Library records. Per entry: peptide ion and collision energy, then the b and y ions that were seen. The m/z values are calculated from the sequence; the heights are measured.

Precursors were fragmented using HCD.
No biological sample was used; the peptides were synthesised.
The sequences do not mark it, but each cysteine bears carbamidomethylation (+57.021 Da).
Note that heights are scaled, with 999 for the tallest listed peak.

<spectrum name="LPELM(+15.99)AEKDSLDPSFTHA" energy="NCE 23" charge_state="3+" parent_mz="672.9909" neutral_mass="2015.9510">
<productMz>211.144 330.161 340.187 387.674 565.774 600.306 622.316 659.315 679.829 774.342 782.851 887.426 903.914 928.481 952.441</productMz>
<rel_int>73 208 94 87 128 95 162 634 999 185 148 100 138 161 158</rel_int>
<assignment>"b_2" "y_6++" "b_3" "y_7++" "b_10++" "b_5" "b_11++" "y_6" "b_12++" "y_7" "y_14++" "y_8" "y_16++" "b_8" "y_17++"</assignment>
</spectrum>

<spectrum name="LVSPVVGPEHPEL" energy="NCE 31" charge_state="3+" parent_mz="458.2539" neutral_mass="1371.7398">
<productMz>132.102 213.160 358.197 361.179 389.690 397.245 495.256 496.313 624.299 721.352 778.373 877.441</productMz>
<rel_int>137 150 386 259 73 375 171 999 93 340 814 125</rel_int>
<assignment>"y_1" "b_2" "y_3" "y_6++" "y_7++" "b_4" "y_4" "b_5" "y_5" "y_6" "y_7" "y_8"</assignment>
</spectrum>

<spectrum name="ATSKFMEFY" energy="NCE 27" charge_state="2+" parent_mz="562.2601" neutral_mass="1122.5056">
<productMz>173.092 182.081 329.150 388.219 398.189 471.723 535.287 589.233 666.328 736.301 795.371 864.396 942.439 951.428 1052.476</productMz>
<rel_int>146 999 409 30 35 9 77 7 102 15 640 43 386 291 29</rel_int>
<assignment>"b_2" "y_1" "y_2" "b_4" "b_7++" "b_8++" "b_5" "y_4" "b_6" "y_5" "b_7" "y_6" "b_8" "y_7" "y_8"</assignment>
</spectrum>

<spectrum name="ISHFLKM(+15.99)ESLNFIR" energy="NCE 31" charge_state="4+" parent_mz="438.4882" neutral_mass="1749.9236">
<productMz>175.119 201.123 218.139 288.203 338.182 363.851 435.271 485.251 501.758 545.273 549.314 577.305 598.335 601.816 658.837 662.398 726.430 1089.540</productMz>
<rel_int>699 79 114 752 191 20 999 282 109 326 962 28 161 65 27 90 54 25</rel_int>
<assignment>"y_1" "b_2" "y_3++" "y_2" "b_3" "b_9+++" "y_3" "b_4" "b_8++" "b_9++" "y_4" "y_9++" "b_5" "b_10++" "b_11++" "y_5" "b_6" "b_9"</assignment>
</spectrum>

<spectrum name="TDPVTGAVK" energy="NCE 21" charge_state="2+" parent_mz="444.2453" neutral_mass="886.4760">
<productMz>147.113 217.082 246.181 314.135 317.218 336.208 374.240 393.721 413.203 475.287 514.251 574.356 671.409 741.378 786.436</productMz>
<rel_int>9 221 1 5 6 999 8 25 4 46 1 23 434 1 9</rel_int>
<assignment>"y_1" "b_2" "y_2" "b_3" "y_3" "y_7++" "y_4" "y_8++" "b_4" "y_5" "b_5" "y_6" "y_7" "b_8" "y_8"</assignment>
</spectrum>

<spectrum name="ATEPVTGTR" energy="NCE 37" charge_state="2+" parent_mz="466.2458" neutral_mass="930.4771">
<productMz>173.092 175.119 315.682 333.188 399.187 434.236 533.304 630.357 759.400</productMz>
<rel_int>110 155 157 152 27 500 230 999 156</rel_int>
<assignment>"b_2" "y_1" "y_6++" "y_3" "b_4" "y_4" "y_5" "y_6" "y_7"</assignment>
</spectrum>

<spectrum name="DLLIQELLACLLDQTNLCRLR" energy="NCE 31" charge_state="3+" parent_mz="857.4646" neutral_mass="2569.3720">
<productMz>175.119 229.118 342.202 455.286 530.788 781.401 816.919 873.461 930.003 994.524 1058.554 1060.568 1115.096 1171.638 1198.637</productMz>
<rel_int>156 646 630 144 145 106 398 305 330 439 999 150 542 105 82</rel_int>
<assignment>"y_1" "b_2" "b_3" "b_4" "y_8++" "y_12++" "y_13++" "y_14++" "y_15++" "y_16++" "y_17++" "y_8" "y_18++" "y_19++" "b_20++"</assignment>
</spectrum>

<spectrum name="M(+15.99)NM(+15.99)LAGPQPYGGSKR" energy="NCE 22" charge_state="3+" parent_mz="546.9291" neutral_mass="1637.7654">
<productMz>252.648 262.086 382.706 409.121 495.262 504.289 522.205 523.773 559.291 593.242 615.833 650.264 667.352 689.351 746.372 747.316 764.405 875.375 892.464</productMz>
<rel_int>19 100 508 147 111 143 134 517 416 311 330 311 65 232 69 82 999 235 19</rel_int>
<assignment>"y_5++" "b_2" "y_7++" "b_3" "y_9++" "y_5" "b_4" "y_10++" "y_11++" "b_5" "y_12++" "b_6" "y_6" "y_13++" "y_14++" "b_7" "y_7" "b_8" "y_8"</assignment>
</spectrum>

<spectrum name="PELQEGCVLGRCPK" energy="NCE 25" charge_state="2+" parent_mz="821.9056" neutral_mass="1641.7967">
<productMz>227.103 244.166 340.187 404.196 468.245 560.297 597.288 617.319 652.316 654.309 700.326 708.858 730.403 773.379 814.340 829.471 913.408 989.502 1026.492 1046.523 1175.566 1239.615 1303.625 1399.646</productMz>
<rel_int>514 244 242 163 214 93 295 445 238 68 236 999 224 255 65 159 116 67 164 585 324 64 223 251</rel_int>
<assignment>"b_2" "y_2" "b_3" "y_3" "b_4" "y_4" "b_5" "y_5" "y_11++" "b_6" "b_12++" "y_12++" "y_6" "y_13++" "b_7" "y_7" "b_8" "y_8" "b_9" "y_9" "y_10" "b_11" "y_11" "b_12"</assignment>
</spectrum>

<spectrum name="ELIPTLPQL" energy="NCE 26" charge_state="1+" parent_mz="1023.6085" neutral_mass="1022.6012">
<productMz>243.134 260.160 356.218 357.213 453.271 470.297 554.318 667.403 668.398 764.455 781.482 892.514</productMz>
<rel_int>55 12 104 999 15 126 357 498 979 14 111 108</rel_int>
<assignment>"b_2" "y_2" "b_3" "y_3" "b_4" "y_4" "b_5" "b_6" "y_6" "b_7" "y_7" "b_8"</assignment>
</spectrum>

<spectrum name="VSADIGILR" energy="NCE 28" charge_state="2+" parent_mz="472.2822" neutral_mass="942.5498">
<productMz>175.119 187.108 258.145 286.200 288.203 373.172 401.287 422.748 458.309 486.256 571.393 656.361 686.420 757.457 844.489</productMz>
<rel_int>132 259 13 12 51 117 30 28 539 20 400 11 481 718 999</rel_int>
<assignment>"y_1" "b_2" "b_3" "y_5++" "y_2" "b_4" "y_3" "y_8++" "y_4" "b_5" "y_5" "b_7" "y_6" "y_7" "y_8"</assignment>
</spectrum>

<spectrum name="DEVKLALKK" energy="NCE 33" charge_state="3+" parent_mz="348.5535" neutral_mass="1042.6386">
<productMz>147.113 194.650 230.168 236.624 245.077 275.208 286.710 344.145 350.758 388.292 400.292 459.329 464.813 472.240 572.413 585.324 656.361 700.508 799.576</productMz>
<rel_int>919 130 167 13 795 936 148 101 530 579 357 905 40 31 999 90 38 256 13</rel_int>
<assignment>"y_1" "y_3++" "y_4++" "b_4++" "b_2" "y_2" "y_5++" "b_3" "y_6++" "y_3" "y_7++" "y_4" "y_8++" "b_4" "y_5" "b_5" "b_6" "y_6" "y_7"</assignment>
</spectrum>

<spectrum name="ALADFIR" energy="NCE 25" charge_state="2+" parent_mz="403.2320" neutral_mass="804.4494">
<productMz>175.119 185.128 256.166 275.653 288.203 311.171 367.713 371.193 435.271 518.261 550.298 621.336 734.420</productMz>
<rel_int>37 307 20 1 18 6 26 5 155 2 202 999 31</rel_int>
<assignment>"y_1" "b_2" "b_3" "y_4++" "y_2" "y_5++" "y_6++" "b_4" "y_3" "b_5" "y_4" "y_5" "y_6"</assignment>
</spectrum>